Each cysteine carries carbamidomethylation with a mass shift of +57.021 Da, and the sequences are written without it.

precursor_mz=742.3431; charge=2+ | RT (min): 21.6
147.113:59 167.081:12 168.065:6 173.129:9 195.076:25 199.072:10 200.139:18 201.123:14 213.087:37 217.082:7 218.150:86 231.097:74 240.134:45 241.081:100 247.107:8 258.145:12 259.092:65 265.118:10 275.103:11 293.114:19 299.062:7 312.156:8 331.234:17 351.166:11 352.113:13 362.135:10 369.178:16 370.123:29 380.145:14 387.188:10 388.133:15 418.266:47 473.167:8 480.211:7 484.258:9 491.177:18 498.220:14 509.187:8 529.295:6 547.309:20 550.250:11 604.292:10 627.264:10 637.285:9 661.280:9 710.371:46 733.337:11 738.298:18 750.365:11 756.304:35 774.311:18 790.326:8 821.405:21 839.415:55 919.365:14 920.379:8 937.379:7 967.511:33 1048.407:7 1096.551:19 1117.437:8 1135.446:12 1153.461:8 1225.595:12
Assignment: EEEEKEYESLAK
Confidence: firm, 99%
Modified residues: none
Backbone bonds with an ion: 10 of 11
Protein's organism: Madurella mycetomatis
Peak labels: 147.113: y1, 218.150: y2, 331.234: y3, 418.266: y4, 547.309: y5, 710.371: y6, 839.415: y7, 967.511: y8, 484.258: y8^2, 1096.551: y9, 1225.595: y10, 259.092: b2, 388.133: b3, 774.311: b6, 937.379: b7, 1153.461: b9, 200.139: y2-18, 201.123: y2-17, 529.295: y5-18, 821.405: y7-18, 604.292: y10-18^2, 241.081: b2-18, 370.123: b3-18, 627.264: b5-18, 756.304: b6-18, 919.365: b7-18, 1048.407: b8-18, 1135.446: b9-18, 231.097: a2, 733.337: parent-18^2, 199.072: ES-18 internal, 217.082: ES internal, 240.134: EK-18 internal, 258.145: EK internal, 265.118: EY-28 internal, 275.103: EY-18 internal, 293.114: EY internal, 362.135: YES-18 internal, 369.178: EEK-18 internal, 380.145: YES internal, 387.188: EEK internal, 509.187: EYES internal, 550.250: EKEY internal

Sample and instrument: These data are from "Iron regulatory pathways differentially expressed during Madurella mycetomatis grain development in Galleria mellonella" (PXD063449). The specimen is from Madurella mycetomatis. The sample: strain: MM55; material: mycelia; treatment: iron limitation; time: 7 days; medium: iron-deplete yeast nitrogen base with glucose and glutamine, pH 6.5; extract: SDS lysate, FASP tryptic digest. The digest was prepared with trypsin. Spectra were acquired by HCD fragmentation; the instrument was Q Exactive.